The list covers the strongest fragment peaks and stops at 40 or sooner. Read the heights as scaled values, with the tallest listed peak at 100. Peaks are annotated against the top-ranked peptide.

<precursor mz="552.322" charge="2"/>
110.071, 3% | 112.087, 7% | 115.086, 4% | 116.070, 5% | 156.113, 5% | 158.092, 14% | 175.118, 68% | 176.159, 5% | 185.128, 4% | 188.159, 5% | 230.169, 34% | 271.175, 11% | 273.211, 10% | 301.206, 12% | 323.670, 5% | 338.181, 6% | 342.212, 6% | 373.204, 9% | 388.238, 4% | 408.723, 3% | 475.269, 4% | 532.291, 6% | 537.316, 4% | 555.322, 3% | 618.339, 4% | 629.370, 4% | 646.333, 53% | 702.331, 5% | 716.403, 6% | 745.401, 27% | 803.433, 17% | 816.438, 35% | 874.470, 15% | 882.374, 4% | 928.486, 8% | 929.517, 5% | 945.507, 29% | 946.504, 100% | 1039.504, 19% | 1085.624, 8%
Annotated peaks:
y1 +R	175.118
y6	629.370
y7 +S	716.403
y8 +S	803.433
b1 +(tmt)-A	301.206
b2 +S	388.238
b3 +S	475.269
b4 +G	532.291
b5 +N	646.333
b6 +V	745.401
b7 +A	816.438
b8 +L	929.517
y1-NH3	158.092
y2-NH3	271.175
y3-NH3	342.212
y5-NH3	555.322
a1	273.211
a5	618.339
int AL	185.128
imm(R-NH3)	112.087
intact tag	230.169
Proposed sequence: (tmt)-ASSGNVALR, 0.99
Modifications: a TMT 6/10/11-plex tag on the N-terminus; Share of listed intensity explained: 58%; Backbone bonds with an ion: 8 of 8; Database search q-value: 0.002; Taxon: Nematostella vectensis; Measured neutral mass: 1102.629 Da

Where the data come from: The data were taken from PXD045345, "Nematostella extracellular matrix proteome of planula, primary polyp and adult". The sample material stems from Nematostella vectensis. Sample conditions: material: decellularized mesoglea (extracellular matrix). The peptides come from proteins digested with trypsin. Instrument | Q Exactive.